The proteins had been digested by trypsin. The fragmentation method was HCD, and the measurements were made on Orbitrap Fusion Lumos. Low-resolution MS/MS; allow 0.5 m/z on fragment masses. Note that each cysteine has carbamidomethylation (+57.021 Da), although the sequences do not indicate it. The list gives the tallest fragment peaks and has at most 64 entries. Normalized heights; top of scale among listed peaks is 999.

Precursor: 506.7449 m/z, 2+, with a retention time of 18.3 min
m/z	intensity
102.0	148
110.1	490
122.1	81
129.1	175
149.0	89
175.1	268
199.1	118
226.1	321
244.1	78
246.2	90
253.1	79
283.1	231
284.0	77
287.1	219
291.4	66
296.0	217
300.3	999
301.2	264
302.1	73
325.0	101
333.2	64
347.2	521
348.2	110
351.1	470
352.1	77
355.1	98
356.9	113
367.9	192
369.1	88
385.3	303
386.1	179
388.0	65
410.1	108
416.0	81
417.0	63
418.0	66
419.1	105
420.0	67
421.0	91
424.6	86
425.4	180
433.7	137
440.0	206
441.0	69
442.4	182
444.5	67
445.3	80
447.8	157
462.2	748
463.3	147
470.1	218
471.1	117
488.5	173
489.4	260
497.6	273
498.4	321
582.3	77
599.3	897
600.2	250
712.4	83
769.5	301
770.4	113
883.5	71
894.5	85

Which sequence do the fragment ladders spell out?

Precursor m/z = 506.7449, charge = 2+, neutral mass = 1011.475 Da.

y ions read from the C-terminal end; the starting point is water plus a proton (19.018):
y1 175.1: +156.1 = R
y2 246.2: +71.1 = A
y3 347.2: +101.0 = T
y4 462.2: +115.0 = D
y5 599.3: +137.1 = H
y6 712.4: +113.1 = L/I
y7 769.5: +57.1 = G
y8 883.5: +114.0 = N
Step from the last y ion to MH+: 129.0 = E

b series, reading in from the N-terminus, initial value a proton (1.007):
b2 244.1: +243.1 = maybe D + K/Q, or E + N, or G + W, or R + S; order not shown
b3 301.2: +57.1 = G

The matching sequence is ENGLHDTAR, which has a calculated mass of 1011.473 Da. The steps do not tell L from I, so the letters chosen there are not shown by the ladders.

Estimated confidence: very strong
Fragment ions:
300.3 y5²⁺
599.3 y5
462.2 y4
347.2 y3
110.1 imm(H)
226.1 b2-H2O
385.3 y7²⁺
769.5 y7
497.6 parent-H2O²⁺
175.1 y1
301.2 b3
600.2 y5 13C
283.1 b3-H2O
442.4 y8²⁺
102.0 a1
463.3 y4 13C
356.9 y6²⁺
770.4 y7 13C
246.2 y2
712.4 y6
244.1 b2
582.3 y5-NH3
883.5 y8